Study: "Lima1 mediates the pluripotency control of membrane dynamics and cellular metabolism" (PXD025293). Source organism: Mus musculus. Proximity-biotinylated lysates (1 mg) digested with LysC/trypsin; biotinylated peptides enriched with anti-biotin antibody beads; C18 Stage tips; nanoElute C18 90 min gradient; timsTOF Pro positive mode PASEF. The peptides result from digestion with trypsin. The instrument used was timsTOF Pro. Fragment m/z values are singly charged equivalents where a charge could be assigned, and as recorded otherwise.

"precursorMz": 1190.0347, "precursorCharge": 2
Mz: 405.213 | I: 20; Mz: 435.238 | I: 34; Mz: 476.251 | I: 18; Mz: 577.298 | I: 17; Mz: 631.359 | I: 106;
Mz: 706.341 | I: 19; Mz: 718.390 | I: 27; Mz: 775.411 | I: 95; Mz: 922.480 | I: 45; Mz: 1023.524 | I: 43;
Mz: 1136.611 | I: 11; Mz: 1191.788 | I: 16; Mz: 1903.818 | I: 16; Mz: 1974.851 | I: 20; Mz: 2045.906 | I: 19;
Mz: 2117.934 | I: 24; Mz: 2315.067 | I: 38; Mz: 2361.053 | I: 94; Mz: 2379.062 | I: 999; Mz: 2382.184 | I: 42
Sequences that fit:
#1 VYAAATEDM(ox)DC(cam)LTFGSPVLM(ox)R | secure
PTMs: oxidation on M9, carbamidomethylation on C11 and oxidation on M20 | Precursor mass error: -1.9 ppm | Explained intensity: 87% | Cleavages seen: 12 of 20 | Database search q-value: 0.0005 | Protein match: Flap endonuclease 1 (Fen1, P39749) | Taxon: Mus musculus | Measured neutral mass: 2378.055 Da
Interpreted peaks: 435.238 y3, 631.359 y5, 718.390 y6, 775.411 y7, 922.480 y8, 1023.524 y9, 1136.611 y10, 1903.818 y16, 1974.851 y17, 2045.906 y18, 405.213 b4, 476.251 b5, 577.298 b6, 706.341 b7, 2379.062 prec